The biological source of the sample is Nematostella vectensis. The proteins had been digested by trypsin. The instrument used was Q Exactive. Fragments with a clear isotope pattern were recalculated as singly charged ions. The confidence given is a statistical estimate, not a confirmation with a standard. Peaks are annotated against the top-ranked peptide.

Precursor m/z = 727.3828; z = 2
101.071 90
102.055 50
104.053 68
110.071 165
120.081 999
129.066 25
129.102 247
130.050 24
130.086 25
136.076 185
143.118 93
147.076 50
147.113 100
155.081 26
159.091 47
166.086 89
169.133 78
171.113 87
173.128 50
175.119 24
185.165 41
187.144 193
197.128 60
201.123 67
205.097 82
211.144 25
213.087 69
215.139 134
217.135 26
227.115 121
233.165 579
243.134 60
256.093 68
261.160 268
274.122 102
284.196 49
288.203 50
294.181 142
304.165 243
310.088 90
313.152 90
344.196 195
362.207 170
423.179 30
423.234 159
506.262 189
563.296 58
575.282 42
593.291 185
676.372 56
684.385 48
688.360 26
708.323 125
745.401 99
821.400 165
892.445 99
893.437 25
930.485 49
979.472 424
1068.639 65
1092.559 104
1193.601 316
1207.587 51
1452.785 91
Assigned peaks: {"147.113": "y1 +K", "294.181": "y2 +F", "506.262": "y4 +PD", "593.291": "y5 +S", "708.323": "y6 +D", "821.400": "y7 +L", "892.445": "y8 +A", "979.472": "y9 +S", "1092.559": "y10 +L", "1193.601": "y11 +T", "261.160": "b2 +FI", "362.207": "b3 +T", "129.102": "y1-H2O", "130.086": "y1-NH3", "575.282": "y5-H2O", "344.196": "b3-H2O", "930.485": "b9-H2O", "233.165": "a2", "173.128": "LS-CO internal", "187.144": "IT-CO internal", "197.128": "IT-H2O internal", "201.123": "LS internal", "213.087": "PD internal", "215.139": "IT internal", "120.081": "imm(F)"}
Match: FITLSALDSPDFK - confident
Theoretical neutral mass: 1452.7500 Da
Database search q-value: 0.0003
Protein's organism: Nematostella vectensis
Observed mass: 1452.751 Da